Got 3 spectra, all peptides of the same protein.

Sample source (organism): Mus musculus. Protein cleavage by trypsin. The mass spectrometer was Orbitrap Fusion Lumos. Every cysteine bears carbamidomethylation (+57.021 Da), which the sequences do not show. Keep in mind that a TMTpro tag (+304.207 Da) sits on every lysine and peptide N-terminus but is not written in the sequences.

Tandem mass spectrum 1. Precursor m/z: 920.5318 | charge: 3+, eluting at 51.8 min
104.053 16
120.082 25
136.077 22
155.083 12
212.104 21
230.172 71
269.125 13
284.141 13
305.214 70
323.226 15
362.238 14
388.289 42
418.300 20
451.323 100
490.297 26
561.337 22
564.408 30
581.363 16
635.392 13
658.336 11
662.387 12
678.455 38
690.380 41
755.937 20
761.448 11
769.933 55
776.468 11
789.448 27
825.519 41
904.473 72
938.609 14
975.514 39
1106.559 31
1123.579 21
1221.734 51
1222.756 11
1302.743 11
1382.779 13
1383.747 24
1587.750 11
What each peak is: imm(M) = 104.053, imm(F) = 120.082, internal-PW = 284.141, whole tag = 305.214, b(1) = 362.238, y(1) = 451.323, b(2) = 490.297, b(3) = 561.337, y(2) = 564.408, internal-AMK = 635.392, internal-PWLFN = 658.336, a(4) = 662.387, y(3) = 678.455, b(4) = 690.380, a(5) = 761.448, b(9)^2+ = 769.933, b(5) = 789.448, y(4) = 825.519, b(6) = 904.473, y(5) = 938.609, b(7) = 975.514, b(8) = 1106.559, y(7) = 1221.734
Likeliest peptide: GQAEVDAMKPWLFNIK (0.99)

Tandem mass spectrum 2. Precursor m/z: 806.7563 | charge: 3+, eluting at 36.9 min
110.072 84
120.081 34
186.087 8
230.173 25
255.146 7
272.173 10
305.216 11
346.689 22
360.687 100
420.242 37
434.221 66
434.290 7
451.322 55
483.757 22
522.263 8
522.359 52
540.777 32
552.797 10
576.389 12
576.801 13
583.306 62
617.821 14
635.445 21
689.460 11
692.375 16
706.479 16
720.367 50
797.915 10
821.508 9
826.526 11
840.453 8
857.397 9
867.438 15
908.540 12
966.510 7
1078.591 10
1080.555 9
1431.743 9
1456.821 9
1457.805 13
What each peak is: imm(H) = 110.072, imm(F) = 120.081, internal-NA = 186.087, whole tag = 305.216, b(3)^2+ = 360.687, b(1) = 420.242, b(4)^2+ = 434.221, y(1) = 451.322, b(5)^2+ = 483.757, y(2) = 522.359, b(6)^2+ = 540.777, b(2) = 583.306, b(8)-H2O^2+ = 617.821, y(3) = 635.445, y(4)-NH3 = 689.460, a(3) = 692.375, y(4) = 706.479, b(3) = 720.367, y(5) = 821.508, b(4) = 867.438, y(6) = 908.540, b(5) = 966.510, b(6) = 1080.555
Likeliest peptide: DYHFVNATEESDALAK (0.99)

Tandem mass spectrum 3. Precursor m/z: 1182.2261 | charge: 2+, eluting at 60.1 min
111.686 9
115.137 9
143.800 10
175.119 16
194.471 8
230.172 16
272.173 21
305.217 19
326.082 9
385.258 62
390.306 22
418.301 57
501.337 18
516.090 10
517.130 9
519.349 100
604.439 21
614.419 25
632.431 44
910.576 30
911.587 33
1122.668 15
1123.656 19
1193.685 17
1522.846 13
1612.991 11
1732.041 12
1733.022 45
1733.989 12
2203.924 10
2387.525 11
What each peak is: y(1) = 175.119, y(2) = 272.173, whole tag = 305.217, y(3) = 385.258, a(1) = 390.306, b(1) = 418.301, b(2)-H2O = 501.337, b(2) = 519.349, a(3) = 604.439, b(3)-H2O = 614.419, b(3) = 632.431, y(8) = 910.576, b(6)-H2O = 911.587, y(10) = 1122.668, y(11) = 1193.685
Likeliest peptide: LTIPISQIAPDLILADLPR (0.99)

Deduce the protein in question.
Leucine-rich repeat serine/threonine-protein kinase 2 (Lrrk2, Q5S006).